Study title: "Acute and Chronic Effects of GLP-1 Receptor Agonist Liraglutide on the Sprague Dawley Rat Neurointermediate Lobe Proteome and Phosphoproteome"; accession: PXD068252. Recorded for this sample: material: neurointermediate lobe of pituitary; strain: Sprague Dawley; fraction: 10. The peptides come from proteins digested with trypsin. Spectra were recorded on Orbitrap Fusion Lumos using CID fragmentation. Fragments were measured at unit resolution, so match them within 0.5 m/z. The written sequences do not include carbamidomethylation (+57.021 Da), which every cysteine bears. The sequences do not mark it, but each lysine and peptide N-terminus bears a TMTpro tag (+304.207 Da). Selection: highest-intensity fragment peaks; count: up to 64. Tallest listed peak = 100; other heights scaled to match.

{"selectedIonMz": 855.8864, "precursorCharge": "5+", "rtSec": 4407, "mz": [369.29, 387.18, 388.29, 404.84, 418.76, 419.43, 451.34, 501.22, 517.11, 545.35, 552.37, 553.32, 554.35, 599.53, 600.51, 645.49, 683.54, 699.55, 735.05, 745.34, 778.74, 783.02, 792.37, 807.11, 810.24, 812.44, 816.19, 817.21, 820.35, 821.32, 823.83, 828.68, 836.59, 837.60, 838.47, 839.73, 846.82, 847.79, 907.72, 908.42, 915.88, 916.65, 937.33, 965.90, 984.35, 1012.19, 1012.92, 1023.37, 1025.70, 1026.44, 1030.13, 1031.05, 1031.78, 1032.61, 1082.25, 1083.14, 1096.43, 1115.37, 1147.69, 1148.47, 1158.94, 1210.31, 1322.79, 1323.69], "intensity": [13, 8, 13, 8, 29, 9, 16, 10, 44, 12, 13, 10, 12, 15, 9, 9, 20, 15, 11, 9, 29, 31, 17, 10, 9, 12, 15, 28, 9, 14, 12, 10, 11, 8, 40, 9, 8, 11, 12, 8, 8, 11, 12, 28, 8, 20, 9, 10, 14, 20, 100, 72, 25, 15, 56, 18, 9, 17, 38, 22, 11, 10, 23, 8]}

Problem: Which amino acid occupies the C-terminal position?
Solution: K (lysine).

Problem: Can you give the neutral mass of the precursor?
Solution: 4274.396 Da; that is (m/z − 1.00728) times 5.

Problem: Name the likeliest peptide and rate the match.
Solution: KVPVPAKPETSPSDVCDSAAEGEQKK 0.99

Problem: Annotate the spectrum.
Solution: 369.29 b1^2, 418.76 b2^2, 451.34 y1, 517.11 b4^2, 599.53 y5^2, 699.55 y7^2, 735.05 y8^2, 778.74 y9^2, 783.02 b14^3, 817.21 b7^2, 836.59 b2, 1023.37 y13^2, 1082.25 y22^3, 1115.37 y15^2 or y23^3, 1147.69 y24^3, 1158.94 y16^2

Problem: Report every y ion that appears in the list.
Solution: y1, y5, y7, y8, y9, y13, y16, y22 and y24.

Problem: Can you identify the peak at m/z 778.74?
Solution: The identity of the m/z 778.74 peak is y9^2: the last 9 residues (SAAEGEQKK), charge 2+.

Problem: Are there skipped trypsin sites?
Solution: 2 missed, following K1 and K25.

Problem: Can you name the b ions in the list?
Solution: b1, b2, b4, b7 and b14.